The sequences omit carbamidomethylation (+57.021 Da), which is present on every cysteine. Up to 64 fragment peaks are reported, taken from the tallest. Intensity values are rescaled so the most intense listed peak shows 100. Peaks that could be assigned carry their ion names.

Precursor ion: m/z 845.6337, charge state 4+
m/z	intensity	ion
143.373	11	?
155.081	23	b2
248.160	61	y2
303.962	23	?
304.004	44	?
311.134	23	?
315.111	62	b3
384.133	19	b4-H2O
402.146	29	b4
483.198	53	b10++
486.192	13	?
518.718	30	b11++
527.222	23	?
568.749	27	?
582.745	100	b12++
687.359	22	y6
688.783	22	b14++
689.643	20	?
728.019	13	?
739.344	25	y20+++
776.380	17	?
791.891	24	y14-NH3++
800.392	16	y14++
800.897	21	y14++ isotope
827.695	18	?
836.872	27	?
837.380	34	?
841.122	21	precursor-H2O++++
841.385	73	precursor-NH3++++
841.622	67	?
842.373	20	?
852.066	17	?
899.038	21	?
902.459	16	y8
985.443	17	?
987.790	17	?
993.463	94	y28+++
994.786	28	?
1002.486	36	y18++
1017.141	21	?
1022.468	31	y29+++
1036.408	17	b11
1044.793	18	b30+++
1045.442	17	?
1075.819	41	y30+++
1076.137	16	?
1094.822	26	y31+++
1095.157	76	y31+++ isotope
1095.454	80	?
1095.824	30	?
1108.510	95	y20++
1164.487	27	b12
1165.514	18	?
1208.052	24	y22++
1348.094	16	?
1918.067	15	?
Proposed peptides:
1. PGCSPNSGAHAQPDTSSEVPRTEDNTPVQDTK, probability 90%
PTMs: only the fixed ones | Explained intensity: 61% | Bond coverage: 12 of 31 | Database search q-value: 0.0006 | Taxon: Bos taurus | Residues whose order the peaks leave open: P5-H10, P13-D14, T15-E18, V19-D24, N25-T26, P27-D30, T31-K32

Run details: Origin (species): Bos taurus. Sample conditions: material: testes parenchyma. Digest: trypsin. MS/MS on Q Exactive, fragmentation by HCD.